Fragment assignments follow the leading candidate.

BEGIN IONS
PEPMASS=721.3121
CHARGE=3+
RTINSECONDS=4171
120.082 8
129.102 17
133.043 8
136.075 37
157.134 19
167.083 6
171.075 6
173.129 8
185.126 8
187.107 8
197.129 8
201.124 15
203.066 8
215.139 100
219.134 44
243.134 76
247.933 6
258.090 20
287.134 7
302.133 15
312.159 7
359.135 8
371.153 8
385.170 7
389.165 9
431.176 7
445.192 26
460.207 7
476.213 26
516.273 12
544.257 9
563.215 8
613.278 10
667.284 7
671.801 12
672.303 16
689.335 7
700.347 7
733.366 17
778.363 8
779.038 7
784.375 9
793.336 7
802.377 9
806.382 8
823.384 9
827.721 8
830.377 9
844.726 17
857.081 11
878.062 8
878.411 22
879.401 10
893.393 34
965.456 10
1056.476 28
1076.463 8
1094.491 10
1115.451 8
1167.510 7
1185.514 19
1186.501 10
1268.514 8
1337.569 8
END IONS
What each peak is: 219.134 [y2], 476.213 [y4], 733.366 [y6], 893.393 [y7], 1056.476 [y8], 1185.514 [y9], 243.134 [b2], 445.192 [b4], 544.257 [b5], 830.377 [b8], 793.336 [b13^2], 201.124 [y2-18], 1167.510 [y9-18], 312.159 [b3-18], 613.278 [b6-18], 215.139 [a2], 187.107 [VS internal], 203.066 [SD internal], 258.090 [PC(cam) internal], 287.134 [SAQ internal], 302.133 [SDV internal], 389.165 [SDVS internal], 431.176 [ESDV internal], 133.043 [immonium C(cam)], 136.075 [immonium Y]
Proposed sequence: LESDVSAQM(ox)EYC(cam)RTPC(cam)TV, near certain
Calculated monoisotopic mass: 2160.9126 Da; Share of listed intensity explained: 60%; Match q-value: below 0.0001; From protein: Fibrinogen beta chain (FGB, P02675); Position in protein: 212-229; Measured neutral mass: 2160.914 Da; Cleavage: one end was not made by the enzyme; Order not shown by the fragments: L1-E2, S3-D4, S6-Q8, P15-C16, T17-V18

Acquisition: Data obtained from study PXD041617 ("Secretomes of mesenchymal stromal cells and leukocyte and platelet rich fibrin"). The sample was obtained from Homo sapiens. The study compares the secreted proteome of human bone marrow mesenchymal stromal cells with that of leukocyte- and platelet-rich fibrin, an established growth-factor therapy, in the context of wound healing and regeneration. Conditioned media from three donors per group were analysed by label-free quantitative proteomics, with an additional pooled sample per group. The sample: material: L-PRF conditioned medium; extract: conditioned medium, 3 kDa ultrafiltration. Protease for the digest: trypsin. Instrument: LTQ Orbitrap Elite, HCD.